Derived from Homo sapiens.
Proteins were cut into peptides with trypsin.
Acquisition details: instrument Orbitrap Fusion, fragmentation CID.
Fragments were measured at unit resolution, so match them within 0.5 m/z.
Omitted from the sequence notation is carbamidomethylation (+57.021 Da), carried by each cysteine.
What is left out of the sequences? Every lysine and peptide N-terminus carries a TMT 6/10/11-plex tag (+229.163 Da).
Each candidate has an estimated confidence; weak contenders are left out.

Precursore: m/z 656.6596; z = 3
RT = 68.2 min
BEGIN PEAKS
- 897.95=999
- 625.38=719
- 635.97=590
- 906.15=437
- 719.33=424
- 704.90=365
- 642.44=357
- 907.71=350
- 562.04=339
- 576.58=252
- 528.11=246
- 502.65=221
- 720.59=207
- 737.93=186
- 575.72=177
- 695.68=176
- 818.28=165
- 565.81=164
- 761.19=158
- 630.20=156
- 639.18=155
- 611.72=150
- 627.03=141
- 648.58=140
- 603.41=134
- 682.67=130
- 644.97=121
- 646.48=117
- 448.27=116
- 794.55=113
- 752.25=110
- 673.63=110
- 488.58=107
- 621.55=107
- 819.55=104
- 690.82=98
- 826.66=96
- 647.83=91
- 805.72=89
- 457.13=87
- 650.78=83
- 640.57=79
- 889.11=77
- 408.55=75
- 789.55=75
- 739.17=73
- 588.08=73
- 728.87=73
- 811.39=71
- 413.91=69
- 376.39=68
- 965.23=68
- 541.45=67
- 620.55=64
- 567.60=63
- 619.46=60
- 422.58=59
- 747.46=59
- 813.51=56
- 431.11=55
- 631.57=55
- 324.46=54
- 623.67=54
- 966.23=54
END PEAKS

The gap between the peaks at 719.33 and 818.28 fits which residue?
The spacing comes out at 98.95. That corresponds to valine (V), residue mass 99.07.

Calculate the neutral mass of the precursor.
Take the m/z, subtract 1.00728, multiply what remains by 3, and you get 1966.957 Da.

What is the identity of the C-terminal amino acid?
The residue is arginine (R).

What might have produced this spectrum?
ERCPACFVGTITGDR
Conf.: 99%

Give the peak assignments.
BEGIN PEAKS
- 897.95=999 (unknown)
- 625.38=719 (b8++)
- 635.97=590 (unknown)
- 906.15=437 (unknown)
- 719.33=424 (y7)
- 704.90=365 (unknown)
- 642.44=357 (unknown)
- 907.71=350 (unknown)
- 562.04=339 (unknown)
- 576.58=252 (unknown)
- 528.11=246 (unknown)
- 502.65=221 (unknown)
- 720.59=207 (unknown)
- 737.93=186 (unknown)
- 575.72=177 (b7++)
- 695.68=176 (unknown)
- 818.28=165 (y8)
- 565.81=164 (unknown)
- 761.19=158 (b11++)
- 630.20=156 (unknown)
- 639.18=155 (unknown)
- 611.72=150 (unknown)
- 627.03=141 (unknown)
- 648.58=140 (unknown)
- 603.41=134 (unknown)
- 682.67=130 (unknown)
- 644.97=121 (b9-H2O++)
- 646.48=117 (unknown)
- 448.27=116 (y4)
- 794.55=113 (unknown)
- 752.25=110 (unknown)
- 673.63=110 (unknown)
- 488.58=107 (unknown)
- 621.55=107 (unknown)
- 819.55=104 (unknown)
- 690.82=98 (unknown)
- 826.66=96 (unknown)
- 647.83=91 (unknown)
- 805.72=89 (y14++)
- 457.13=87 (unknown)
- 650.78=83 (precursor-H2O+++)
- 640.57=79 (unknown)
- 889.11=77 (unknown)
- 408.55=75 (unknown)
- 789.55=75 (unknown)
- 739.17=73 (unknown)
- 588.08=73 (unknown)
- 728.87=73 (unknown)
- 811.39=71 (b12++)
- 413.91=69 (unknown)
- 376.39=68 (unknown)
- 965.23=68 (unknown)
- 541.45=67 (unknown)
- 620.55=64 (unknown)
- 567.60=63 (unknown)
- 619.46=60 (unknown)
- 422.58=59 (unknown)
- 747.46=59 (unknown)
- 813.51=56 (unknown)
- 431.11=55 (y4-NH3)
- 631.57=55 (unknown)
- 324.46=54 (unknown)
- 623.67=54 (unknown)
- 966.23=54 (unknown)
END PEAKS

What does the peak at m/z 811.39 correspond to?
For m/z 811.39, the assignment is b12++: the first 12 residues (ERCPACFVGTIT), charge 2+.

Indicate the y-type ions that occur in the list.
y4, y7, y8 and y14.